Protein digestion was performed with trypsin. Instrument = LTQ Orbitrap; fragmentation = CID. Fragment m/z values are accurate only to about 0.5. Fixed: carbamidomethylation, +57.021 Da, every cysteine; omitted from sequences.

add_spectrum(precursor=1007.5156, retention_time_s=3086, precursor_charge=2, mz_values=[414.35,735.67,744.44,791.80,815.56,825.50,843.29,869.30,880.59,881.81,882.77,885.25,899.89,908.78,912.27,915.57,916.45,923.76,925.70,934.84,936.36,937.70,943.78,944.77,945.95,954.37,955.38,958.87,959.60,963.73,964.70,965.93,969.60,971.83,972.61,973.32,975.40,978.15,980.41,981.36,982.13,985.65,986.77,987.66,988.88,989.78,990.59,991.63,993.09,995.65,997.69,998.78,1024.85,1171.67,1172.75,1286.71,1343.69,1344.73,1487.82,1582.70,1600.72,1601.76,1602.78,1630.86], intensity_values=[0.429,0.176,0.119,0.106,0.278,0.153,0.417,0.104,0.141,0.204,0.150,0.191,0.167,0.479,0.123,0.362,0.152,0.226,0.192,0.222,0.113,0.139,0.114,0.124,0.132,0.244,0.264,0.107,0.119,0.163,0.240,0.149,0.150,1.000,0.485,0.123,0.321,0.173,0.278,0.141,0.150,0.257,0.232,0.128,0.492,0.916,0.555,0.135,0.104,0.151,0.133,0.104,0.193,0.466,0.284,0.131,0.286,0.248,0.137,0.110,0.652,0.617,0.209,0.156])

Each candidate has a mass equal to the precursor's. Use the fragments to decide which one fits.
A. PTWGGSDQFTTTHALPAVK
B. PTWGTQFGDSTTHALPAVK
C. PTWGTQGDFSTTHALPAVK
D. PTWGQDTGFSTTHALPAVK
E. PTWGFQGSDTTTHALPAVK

C: PTWGTQGDFSTTHALPAVK.

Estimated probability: 0.90
Identified fragments: 414.35 y4, 937.70 y9, 1171.67 y11, 1286.71 y12, 1343.69 y13, 908.78 y17²⁺, 843.29 b8, 1487.82 b14, 744.44 b14²⁺, 1600.72 b15, 825.50 b8-H2O, 973.32 b9-NH3, 1582.70 b15-H2O, 815.56 y16²⁺ or a8, 1172.75 y11+i, 1344.73 y13+i, 1601.76 b15+i